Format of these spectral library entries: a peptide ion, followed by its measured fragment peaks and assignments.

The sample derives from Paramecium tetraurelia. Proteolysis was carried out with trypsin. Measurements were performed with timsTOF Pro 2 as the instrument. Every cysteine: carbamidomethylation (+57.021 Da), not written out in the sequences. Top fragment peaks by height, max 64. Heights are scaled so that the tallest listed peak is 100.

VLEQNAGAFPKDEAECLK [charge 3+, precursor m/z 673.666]
[147.113, 5%] = y1
[159.092, 4%]
[175.118, 4%]
[185.165, 91%] = a2
[186.087, 18%] = int. NA
[189.469, 3%]
[213.159, 41%] = b2
[215.138, 8%] = int. LE-CO
[226.082, 5%]
[226.153, 4%] = int. PK
[240.097, 16%] = int. EQ-H2O
[243.109, 6%] = int. QN
[243.133, 6%] = int. LE
[246.156, 6%]
[258.108, 5%] = int. EQ
[260.197, 5%] = y2
[297.121, 3%]
[299.170, 4%]
[314.144, 5%] = int. QNA
[315.176, 5%]
[333.272, 4%]
[354.138, 25%]
[420.226, 7%] = y3
[425.177, 15%]
[482.199, 7%]
[496.570, 4%]
[503.255, 5%]
[513.523, 4%]
[549.266, 5%] = y4
[553.235, 4%]
[560.278, 76%]
[572.240, 4%]
[608.006, 4%]
[617.301, 9%]
[618.794, 6%] = y10(2+)
[620.303, 7%] = y5
[659.347, 41%]
[716.372, 5%]
[718.335, 10%] = y13(2+)
[749.348, 5%] = y6
[800.526, 5%]
[803.403, 10%]
[804.404, 24%]
[822.408, 29%]
[830.340, 7%]
[830.893, 10%] = y15-NH3(2+)
[839.889, 8%]
[864.381, 20%] = y7
[886.400, 7%]
[904.424, 1%]
[917.487, 8%]
[918.507, 6%]
[943.431, 7%]
[960.961, 7%]
[1007.487, 10%]
[1089.519, 100%] = y9
[1090.508, 35%]
[1199.516, 8%]
[1236.594, 33%] = y10
[1364.650, 60%] = y12
[1549.733, 42%] = y14
[1788.793, 30%] = y16-H2O
[1806.838, 85%] = y16
Posterior probability: 0.99

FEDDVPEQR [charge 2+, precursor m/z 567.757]
[84.045, 11%] = imm E-H2O
[84.081, 8%]
[86.097, 23%]
[97.481, 6%]
[120.080, 100%] = imm F
[129.066, 7%]
[136.075, 15%]
[150.822, 7%]
[175.119, 7%] = y1
[189.686, 9%]
[204.663, 7%]
[249.122, 51%] = a2
[277.117, 39%] = b2
[303.179, 9%] = y2
[319.484, 9%]
[507.170, 15%] = b4
[512.243, 9%] = y4-NH3
[529.271, 98%] = y4
[628.334, 38%] = y5
[858.389, 52%] = y7
[875.148, 13%]
[987.435, 14%] = y8
Posterior probability: 0.99